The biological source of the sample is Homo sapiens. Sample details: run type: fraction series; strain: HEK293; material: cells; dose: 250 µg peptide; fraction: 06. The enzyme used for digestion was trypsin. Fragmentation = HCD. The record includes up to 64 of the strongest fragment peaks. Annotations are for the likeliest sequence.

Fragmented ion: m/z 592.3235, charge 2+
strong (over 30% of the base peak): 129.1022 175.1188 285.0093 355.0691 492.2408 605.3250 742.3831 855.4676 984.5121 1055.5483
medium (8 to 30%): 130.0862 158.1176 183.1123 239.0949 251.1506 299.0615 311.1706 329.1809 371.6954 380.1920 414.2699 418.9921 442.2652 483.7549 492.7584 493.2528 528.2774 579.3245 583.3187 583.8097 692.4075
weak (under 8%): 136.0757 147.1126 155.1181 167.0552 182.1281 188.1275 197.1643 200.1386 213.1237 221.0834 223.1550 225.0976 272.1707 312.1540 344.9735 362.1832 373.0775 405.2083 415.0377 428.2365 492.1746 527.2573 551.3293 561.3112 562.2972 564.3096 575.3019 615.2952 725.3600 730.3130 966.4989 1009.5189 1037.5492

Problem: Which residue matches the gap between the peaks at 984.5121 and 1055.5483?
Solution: The two peaks differ by 71.0362; this matches alanine (A), residue mass 71.0371.

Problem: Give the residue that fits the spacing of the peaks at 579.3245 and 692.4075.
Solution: Subtraction gives 113.0830, which matches the residue mass of leucine or isoleucine (L/I) (113.0841).

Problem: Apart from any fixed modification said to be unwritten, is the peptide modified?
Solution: No, none to report.

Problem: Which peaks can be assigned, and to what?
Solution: y6 742.3831; y5 605.3250; y9 1055.5483; y4 492.2408; y7 855.4676; y8 984.5121; y1 175.1188; y9++ 528.2774; y6++ 371.6954; parent-NH3++ 583.8097; b5 579.3245; y8-H2O++ 483.7549; int LH 251.1506; b4 442.2652; b3-H2O 311.1706; b3 329.1809; b6 692.4075; a4 414.2699; int ELH 380.1920; parent-H2O++ 583.3187; b2-NH3 183.1123; y8++ 492.7584; a5 551.3293; y7++ 428.2365; y3 405.2083; b3-NH3 312.1540; b2-H2O 182.1281; b2 200.1386; y8-H2O 966.4989; y6-NH3 725.3600; int LH-CO 223.1550; b5-H2O 561.3112; b5-NH3 562.2972; int ELH-H2O 362.1832

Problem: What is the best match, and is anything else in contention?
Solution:
1. KAELHLSTER, 0.99